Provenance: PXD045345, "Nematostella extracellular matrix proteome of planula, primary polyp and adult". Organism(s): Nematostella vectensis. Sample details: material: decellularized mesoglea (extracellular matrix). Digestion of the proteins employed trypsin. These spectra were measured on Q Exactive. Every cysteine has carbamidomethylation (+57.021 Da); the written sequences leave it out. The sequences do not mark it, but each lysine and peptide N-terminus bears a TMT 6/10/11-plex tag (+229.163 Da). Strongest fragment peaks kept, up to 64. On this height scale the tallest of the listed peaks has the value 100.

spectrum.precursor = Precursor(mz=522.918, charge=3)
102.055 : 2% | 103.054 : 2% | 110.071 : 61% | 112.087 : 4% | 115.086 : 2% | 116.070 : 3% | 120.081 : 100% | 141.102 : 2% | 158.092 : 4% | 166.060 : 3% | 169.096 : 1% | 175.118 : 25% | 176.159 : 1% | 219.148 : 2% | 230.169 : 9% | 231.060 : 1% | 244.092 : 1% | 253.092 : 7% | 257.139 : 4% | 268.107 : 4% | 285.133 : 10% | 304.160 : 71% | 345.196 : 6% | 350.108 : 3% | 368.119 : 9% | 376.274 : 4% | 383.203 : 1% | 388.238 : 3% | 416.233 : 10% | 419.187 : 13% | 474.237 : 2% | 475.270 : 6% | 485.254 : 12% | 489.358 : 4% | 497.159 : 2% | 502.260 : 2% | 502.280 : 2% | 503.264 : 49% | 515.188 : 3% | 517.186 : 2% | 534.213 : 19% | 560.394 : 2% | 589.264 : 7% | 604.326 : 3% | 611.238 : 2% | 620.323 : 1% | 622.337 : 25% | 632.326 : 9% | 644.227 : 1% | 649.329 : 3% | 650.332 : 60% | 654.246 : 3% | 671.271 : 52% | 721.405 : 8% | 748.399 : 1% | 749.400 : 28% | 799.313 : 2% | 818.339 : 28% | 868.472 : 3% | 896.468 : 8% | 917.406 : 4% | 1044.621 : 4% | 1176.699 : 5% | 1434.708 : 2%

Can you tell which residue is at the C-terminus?
R, that is, arginine.

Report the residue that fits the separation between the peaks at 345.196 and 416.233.
Observed difference: 71.037. Matching residue: alanine (A). Residue mass: 71.037.

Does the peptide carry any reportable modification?
None.

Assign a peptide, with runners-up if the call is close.
DASFVFHDDER (confidence 99%)

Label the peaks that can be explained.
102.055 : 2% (imm(E)) | 103.054 : 2% (?) | 110.071 : 61% (imm(H)) | 112.087 : 4% (imm(R-NH3)) | 115.086 : 2% (?) | 116.070 : 3% (?) | 120.081 : 100% (imm(F)) | 141.102 : 2% (?) | 158.092 : 4% (y(1)-NH3) | 166.060 : 3% (?) | 169.096 : 1% (?) | 175.118 : 25% (y(1)) | 176.159 : 1% (?) | 219.148 : 2% (?) | 230.169 : 9% (whole tag) | 231.060 : 1% (internal DD) | 244.092 : 1% (?) | 253.092 : 7% (internal HD) | 257.139 : 4% (internal FH-CO) | 268.107 : 4% (?) | 285.133 : 10% (internal FH) | 304.160 : 71% (y(2)) | 345.196 : 6% (b(1)) | 350.108 : 3% (?) | 368.119 : 9% (internal HDD) | 376.274 : 4% (?) | 383.203 : 1% (?) | 388.238 : 3% (a(2)) | 416.233 : 10% (b(2)) | 419.187 : 13% (y(3)) | 474.237 : 2% (?) | 475.270 : 6% (a(3)) | 485.254 : 12% (b(3)-H2O) | 489.358 : 4% (?) | 497.159 : 2% (internal HDDE) | 502.260 : 2% (?) | 502.280 : 2% (?) | 503.264 : 49% (b(3)) | 515.188 : 3% (internal FHDD) | 517.186 : 2% (y(4)-NH3) | 534.213 : 19% (y(4)) | 560.394 : 2% (?) | 589.264 : 7% (?) | 604.326 : 3% (?) | 611.238 : 2% (?) | 620.323 : 1% (?) | 622.337 : 25% (a(4)) | 632.326 : 9% (b(4)-H2O) | 644.227 : 1% (?) | 649.329 : 3% (?) | 650.332 : 60% (b(4)) | 654.246 : 3% (y(5)-NH3) | 671.271 : 52% (y(5)) | 721.405 : 8% (a(5)) | 748.399 : 1% (?) | 749.400 : 28% (b(5)) | 799.313 : 2% (?) | 818.339 : 28% (y(6)) | 868.472 : 3% (a(6)) | 896.468 : 8% (b(6)) | 917.406 : 4% (y(7)) | 1044.621 : 4% (?) | 1176.699 : 5% (?) | 1434.708 : 2% (?)